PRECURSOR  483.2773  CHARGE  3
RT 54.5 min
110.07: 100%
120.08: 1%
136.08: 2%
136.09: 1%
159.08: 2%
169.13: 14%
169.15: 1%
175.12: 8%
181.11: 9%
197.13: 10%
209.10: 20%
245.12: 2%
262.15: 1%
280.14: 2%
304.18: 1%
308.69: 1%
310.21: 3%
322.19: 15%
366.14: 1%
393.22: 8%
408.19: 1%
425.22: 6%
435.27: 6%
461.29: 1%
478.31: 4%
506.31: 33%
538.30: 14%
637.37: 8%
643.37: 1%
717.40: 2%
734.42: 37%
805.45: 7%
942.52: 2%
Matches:
* HAILAHAPVLYSR | 0.99
Molecular formula: C67H106N20O16 | Precursor error: +0.3 ppm | Matched intensity: 97% | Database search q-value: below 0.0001 | Neutral mass: 1446.810 Da
Marked peaks: 110.07 -> immonium H; 136.08 -> immonium Y; 169.13 -> internal-PV-CO; 175.12 -> y1; 181.11 -> a2; 197.13 -> internal-PV; 209.10 -> b2; 245.12 -> y2-NH3; 262.15 -> y2; 280.14 -> internal-AHA; 304.18 -> b3-H2O; 310.21 -> internal-PVL; 322.19 -> b3; 393.22 -> internal-LAHA; 408.19 -> y3-NH3; 425.22 -> y3; 435.27 -> b4; 478.31 -> a5; 506.31 -> b5; 538.30 -> y4; 637.37 -> y5; 643.37 -> b6; 734.42 -> y6; 805.45 -> y7; 942.52 -> y8

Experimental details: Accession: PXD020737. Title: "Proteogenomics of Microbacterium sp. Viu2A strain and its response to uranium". The biological material was derived from Microbacterium sp. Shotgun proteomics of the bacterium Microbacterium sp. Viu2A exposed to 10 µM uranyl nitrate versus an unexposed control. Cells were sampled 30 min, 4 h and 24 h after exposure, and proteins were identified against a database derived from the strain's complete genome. Recorded for this sample: strain: Viu2A. The peptides result from digestion with trypsin. The instrument in this experiment was Q Exactive HF.